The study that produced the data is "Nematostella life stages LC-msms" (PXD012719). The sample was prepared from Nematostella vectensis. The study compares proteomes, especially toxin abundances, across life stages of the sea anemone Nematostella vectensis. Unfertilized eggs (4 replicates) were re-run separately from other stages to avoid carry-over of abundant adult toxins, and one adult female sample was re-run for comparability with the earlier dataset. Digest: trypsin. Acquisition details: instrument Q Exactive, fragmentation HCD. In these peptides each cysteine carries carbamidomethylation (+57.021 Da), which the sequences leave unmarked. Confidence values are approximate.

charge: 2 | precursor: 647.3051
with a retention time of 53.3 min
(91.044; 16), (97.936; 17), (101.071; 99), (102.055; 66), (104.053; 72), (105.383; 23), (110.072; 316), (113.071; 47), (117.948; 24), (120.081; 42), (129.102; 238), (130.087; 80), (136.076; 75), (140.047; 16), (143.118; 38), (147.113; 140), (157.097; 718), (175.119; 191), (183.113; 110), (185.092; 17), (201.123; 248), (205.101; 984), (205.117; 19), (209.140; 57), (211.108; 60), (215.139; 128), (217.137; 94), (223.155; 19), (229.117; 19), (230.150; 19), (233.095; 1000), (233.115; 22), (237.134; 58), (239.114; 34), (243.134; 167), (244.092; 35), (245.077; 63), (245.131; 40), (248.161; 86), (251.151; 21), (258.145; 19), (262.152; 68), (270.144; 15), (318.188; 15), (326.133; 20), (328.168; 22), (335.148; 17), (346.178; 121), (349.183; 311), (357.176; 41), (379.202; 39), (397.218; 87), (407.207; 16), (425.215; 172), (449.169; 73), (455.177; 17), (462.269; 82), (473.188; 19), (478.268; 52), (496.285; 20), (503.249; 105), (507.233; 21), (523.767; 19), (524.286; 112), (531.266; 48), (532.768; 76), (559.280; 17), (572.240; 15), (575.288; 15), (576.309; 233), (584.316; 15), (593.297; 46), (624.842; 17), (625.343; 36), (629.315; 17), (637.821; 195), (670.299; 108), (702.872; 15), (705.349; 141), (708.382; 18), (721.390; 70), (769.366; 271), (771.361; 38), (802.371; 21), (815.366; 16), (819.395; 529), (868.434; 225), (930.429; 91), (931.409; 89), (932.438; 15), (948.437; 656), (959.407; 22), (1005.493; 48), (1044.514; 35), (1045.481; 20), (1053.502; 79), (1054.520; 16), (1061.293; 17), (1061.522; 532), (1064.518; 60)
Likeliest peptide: TMIENENISSR, 0.90
Calculated mass: 1292.6031 Da
Precursor error: -5.7 ppm
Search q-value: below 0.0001
From protein: CYRIA/CYRIB Rac1 binding domain-containing protein (NEMVEDRAFT_v1g237060, A7SA43)
Precursor neutral mass: 1292.596 Da
Interpreted peaks:
| m/z | ion |
|---|---|
| 233.10 | b(2) |
| 205.10 | a(2) |
| 948.44 | y(8) |
| 1061.52 | y(9) |
| 819.40 | y(7) |
| 349.18 | y(3) |
| 201.12 | int. IS |
| 576.31 | y(5) |
| 175.12 | y(1) |
| 243.13 | int. IE |
| 705.35 | y(6) |
| 215.14 | int. IE-CO |
| 346.18 | b(3) |
| 183.11 | int. IS-H2O |
| 217.14 | int. MI-CO |
| 930.43 | y(8)-H2O |
| 931.41 | y(8)-NH3 |
| 462.27 | y(4) |
| 104.05 | immonium M |
| 262.15 | y(2) |
| 102.06 | immonium E |
| 531.27 | y(9)++ |
| 357.18 | int. IEN |
| 245.13 | int. MI |
| 244.09 | int. EN |
| 328.17 | b(3)-H2O |
| 802.37 | y(7)-NH3 |
| 559.28 | y(5)-NH3 |
| 318.19 | a(3) |
| 572.24 | b(5)-NH3 |